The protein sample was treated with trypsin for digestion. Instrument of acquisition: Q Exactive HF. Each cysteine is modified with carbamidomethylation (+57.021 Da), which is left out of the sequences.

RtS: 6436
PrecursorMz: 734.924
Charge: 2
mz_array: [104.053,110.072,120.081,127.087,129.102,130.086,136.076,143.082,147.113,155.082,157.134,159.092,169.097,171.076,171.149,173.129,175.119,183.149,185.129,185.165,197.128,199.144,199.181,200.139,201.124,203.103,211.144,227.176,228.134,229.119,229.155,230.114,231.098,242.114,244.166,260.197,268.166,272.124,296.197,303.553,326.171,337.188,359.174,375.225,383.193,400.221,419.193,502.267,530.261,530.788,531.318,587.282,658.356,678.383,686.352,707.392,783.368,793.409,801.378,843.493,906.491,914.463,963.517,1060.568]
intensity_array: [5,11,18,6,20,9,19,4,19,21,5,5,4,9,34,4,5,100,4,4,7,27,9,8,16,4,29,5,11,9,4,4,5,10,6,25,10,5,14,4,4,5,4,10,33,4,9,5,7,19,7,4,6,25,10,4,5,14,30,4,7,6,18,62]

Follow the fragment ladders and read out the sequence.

Neutral precursor mass: 1467.833 Da, from m/z 734.924 at charge 2+.

Series: y; read from: C-terminus; start: water plus a proton (19.018):
y1 147.113: +128.095 = K
y2 260.197: +113.084 = L/I
y3 375.225: +115.028 = D
y(n) 531.318: +156.093 = a gap consistent with R, or G + V
y(n) 678.383: +147.065 = F
y(n) 793.409: +115.026 = D
y(n) 906.491: +113.082 = L/I
y(n) 963.517: +57.026 = G
y(n) 1060.568: +97.051 = P
Interval from the last y ion to the full peptide (MH+): 408.27 = an unresolved gap

For the b series, read from the N-terminus and start from a proton (1.007):
b2 199.144: +198.137 = possibly V + V
b3 296.197: +97.053 = P

Given the precursor mass, the b ion at 296.197 and the y ion at 1060.568 break bonds that are 113.08 apart: L/I

Putting the steps together: [198.137]PLPGLDF[156.093]DLK. This is not a full sequence. Read L as L or I.

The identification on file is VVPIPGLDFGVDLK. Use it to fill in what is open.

198.137 = VV (calculated 198.137)
156.093 = GV (calculated 156.090)
Its calculated mass is 1467.834 Da, and the precursor gives 1467.833.

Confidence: confident, 99%
Fragment matches: immonium F (120.081), y1-H2O (129.102), y1-NH3 (130.086), y1 (147.113), a2 (171.149), b2 (199.144), y2 (260.197), internal-IPG (268.166), internal-GVD (272.124), b3 (296.197), y3 (375.225), internal-PGLD (383.193), internal-DFGV (419.193), internal-PGLDF (530.261), y10²⁺ (530.788), y5 (531.318), internal-PGLDFG (587.282), y6 (678.383), y7 (793.409), y8 (906.491), y9 (963.517), y10 (1060.568)